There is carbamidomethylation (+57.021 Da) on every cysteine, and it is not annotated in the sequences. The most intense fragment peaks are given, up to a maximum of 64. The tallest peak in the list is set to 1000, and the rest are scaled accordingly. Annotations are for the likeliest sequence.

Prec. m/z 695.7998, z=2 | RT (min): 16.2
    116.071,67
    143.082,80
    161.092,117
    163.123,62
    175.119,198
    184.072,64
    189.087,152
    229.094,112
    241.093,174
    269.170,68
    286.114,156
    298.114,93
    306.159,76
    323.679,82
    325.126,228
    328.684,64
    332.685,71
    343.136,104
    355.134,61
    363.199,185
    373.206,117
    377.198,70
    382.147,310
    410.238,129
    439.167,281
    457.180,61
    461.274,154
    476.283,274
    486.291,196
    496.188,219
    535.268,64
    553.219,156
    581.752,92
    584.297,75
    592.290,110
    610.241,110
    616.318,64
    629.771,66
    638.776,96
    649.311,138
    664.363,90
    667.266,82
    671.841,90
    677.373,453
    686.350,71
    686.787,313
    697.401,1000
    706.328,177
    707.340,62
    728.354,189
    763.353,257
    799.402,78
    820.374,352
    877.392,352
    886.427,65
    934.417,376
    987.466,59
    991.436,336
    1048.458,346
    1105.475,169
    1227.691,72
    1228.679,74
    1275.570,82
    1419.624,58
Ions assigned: 934.417 is y12, 820.374 is y10, 877.392 is y11, 1048.458 is y14, 991.436 is y13, 686.787 is precursor-H2O++, 382.147 is b7-H2O, 439.167 is b8-H2O, 763.353 is y9, 325.126 is b6-H2O, 496.188 is b9-H2O, 175.119 is y1, 706.328 is y8, 1105.475 is y15, 553.219 is b10-H2O, 286.114 is b5, 649.311 is y7, 229.094 is b4, 592.290 is y6, 610.241 is b11-H2O, 343.136 is b6, 638.776 is y18++, 581.752 is y16++, 306.159 is y2, 377.198 is y3, 629.771 is y18-H2O++, 535.268 is y5, 457.180 is b8
Interpretation: GGGGGGGGGGGGGGGGTAMR
Confidence: almost certain, 99%
Modifications: none
Chemical formula: C50H83N23O22S
Theoretical neutral mass: 1389.5804 Da
From protein: Calpain small subunit 1 (CAPNS1, P04632)
Organism: Homo sapiens
Stretches of unproven order: G16-T17

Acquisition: Organism(s): Homo sapiens. Recorded for this sample: material: prostate tissue, FFPE radical prostatectomy; extract: whole cell protein extract, FASP digest; method: super-SILAC spike-in, SAX fractionation, Q Exactive. Tandem mass spectra were obtained by HCD.